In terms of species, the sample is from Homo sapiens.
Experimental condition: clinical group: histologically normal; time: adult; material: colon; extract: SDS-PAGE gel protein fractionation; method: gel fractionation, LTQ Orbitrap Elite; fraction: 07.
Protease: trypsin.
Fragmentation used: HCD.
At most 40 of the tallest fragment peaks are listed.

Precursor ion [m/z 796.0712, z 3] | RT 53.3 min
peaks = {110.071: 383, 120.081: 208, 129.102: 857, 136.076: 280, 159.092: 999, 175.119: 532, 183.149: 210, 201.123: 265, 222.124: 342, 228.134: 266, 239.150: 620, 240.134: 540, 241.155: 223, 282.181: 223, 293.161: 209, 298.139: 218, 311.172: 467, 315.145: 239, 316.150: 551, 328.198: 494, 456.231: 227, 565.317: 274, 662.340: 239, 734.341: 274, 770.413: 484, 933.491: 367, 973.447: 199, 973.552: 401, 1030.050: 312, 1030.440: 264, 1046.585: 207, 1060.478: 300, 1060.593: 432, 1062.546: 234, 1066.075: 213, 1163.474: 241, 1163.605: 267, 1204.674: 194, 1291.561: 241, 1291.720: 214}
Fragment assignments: 175.119: y1, 456.231: y4, 328.198: b3, 239.150: b2-H2O, 240.134: b2-NH3, 120.081: b2-H2O++, 311.172: b3-NH3, 282.181: APL internal, 110.071: imm(H), 136.076: imm(Y)
Interpretation: QKAPLASFN[+0.9840]HSSALYSNLSGHR, 30%; QKAPLASFNHSSALYSN[+0.9840]LSGHR, 15%; QKAPLASFNHSSALYSNLSGHR via the M+1 peak, 10%
Measured neutral mass: 2385.192 Da